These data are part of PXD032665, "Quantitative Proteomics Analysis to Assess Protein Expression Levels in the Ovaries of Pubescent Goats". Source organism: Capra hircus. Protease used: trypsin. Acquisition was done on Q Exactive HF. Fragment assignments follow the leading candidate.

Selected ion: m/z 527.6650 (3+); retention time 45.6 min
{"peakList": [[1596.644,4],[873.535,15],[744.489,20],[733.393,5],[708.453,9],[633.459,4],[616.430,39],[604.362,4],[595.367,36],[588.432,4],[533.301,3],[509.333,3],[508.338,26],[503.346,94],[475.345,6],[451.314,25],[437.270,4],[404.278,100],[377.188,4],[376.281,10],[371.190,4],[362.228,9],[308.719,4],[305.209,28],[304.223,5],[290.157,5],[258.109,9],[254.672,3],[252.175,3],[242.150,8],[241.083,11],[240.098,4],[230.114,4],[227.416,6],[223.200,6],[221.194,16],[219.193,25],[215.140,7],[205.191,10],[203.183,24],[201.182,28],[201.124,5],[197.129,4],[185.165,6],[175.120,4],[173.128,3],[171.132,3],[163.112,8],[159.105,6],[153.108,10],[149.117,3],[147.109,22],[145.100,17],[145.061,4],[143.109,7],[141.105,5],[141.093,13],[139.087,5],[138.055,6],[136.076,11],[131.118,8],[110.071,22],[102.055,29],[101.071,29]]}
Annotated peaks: 451.314 is y1+ +K[+304.2054] | 508.338 is y2+ +G | 254.672 is y2++ | 595.367 is y3+ +S | 708.453 is y4+ +L | 404.278 is b1+ +[+304.2054]-V | 503.346 is b2+ +V | 616.430 is b3+ +L | 744.489 is b4+ +Q | 873.535 is b5+ +E | 376.281 is a1+ | 588.432 is a3+ | 145.061 is internal SG | 173.128 is internal LS-CO | 201.124 is internal LS | 230.114 is internal QE-CO | 240.098 is internal QE-H2O | 242.150 is internal LQ | 258.109 is internal QE | 371.190 is internal LQE | 101.071 is immonium Q | 102.055 is immonium E | 305.209 is whole tag
Matches:
1. [+304.2054]-VVLQELSGK[+304.2054] (confidence 99%)
Modifications: an iTRAQ 8-plex tag on the N-terminus and an iTRAQ 8-plex tag on K9 | Molecular formula: C57[13C]14H125N17[15N]2O20 | Monoisotopic mass: 1579.9759 Da | Precursor mass error: -1.7 ppm | Share of listed intensity explained: 59% | Taxon: Capra hircus | Neutral mass: 1579.973 Da | Order not shown by the fragments: none